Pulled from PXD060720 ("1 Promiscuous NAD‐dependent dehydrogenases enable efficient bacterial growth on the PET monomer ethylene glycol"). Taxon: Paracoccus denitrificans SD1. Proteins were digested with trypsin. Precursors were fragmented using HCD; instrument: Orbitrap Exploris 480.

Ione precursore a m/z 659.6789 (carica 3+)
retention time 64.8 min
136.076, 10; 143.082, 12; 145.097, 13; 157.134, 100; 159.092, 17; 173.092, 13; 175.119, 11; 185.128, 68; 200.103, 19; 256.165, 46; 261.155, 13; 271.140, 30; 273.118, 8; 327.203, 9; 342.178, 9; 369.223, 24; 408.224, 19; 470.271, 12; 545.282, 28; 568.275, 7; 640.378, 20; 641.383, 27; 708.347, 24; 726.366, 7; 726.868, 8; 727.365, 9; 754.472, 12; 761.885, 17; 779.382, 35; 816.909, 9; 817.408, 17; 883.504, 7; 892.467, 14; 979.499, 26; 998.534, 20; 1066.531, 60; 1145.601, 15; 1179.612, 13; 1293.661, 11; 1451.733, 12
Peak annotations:
  261.155 y3
  408.224 y4
  545.282 y5
  708.347 y6
  779.382 y7
  892.467 y8
  979.499 y9
  1066.531 y10
  1179.612 y11
  1293.661 y12
  1451.733 y14
  726.366 y14^2
  761.885 y15^2
  185.128 b2
  256.165 b3
  327.203 b4
  998.534 b11
  816.909 y16-18^2
  817.408 y16-17^2
  157.134 a2
  143.082 AA internal
  200.103 AQ internal
  271.140 AAQ internal
  273.118 GTN internal
  342.178 AAQA internal
  136.076 immonium Y
  726.868 y14^2 isotope
  727.365 y14^2 2nd isotope
Assignment: AIAAQAGTNISSIAYHFGGK
Confidence: 99%
Elemental formula: C88H137N25O27
Monoisotopic mass: 1976.0116 Da
Precursor mass error: +1.7 ppm
Bonds covered: 15 of 19
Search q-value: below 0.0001
Species: Paracoccus denitrificans
Precursor neutral mass: 1976.015 Da
Order taken from the database: A1-I2, G7-T8, G18-K20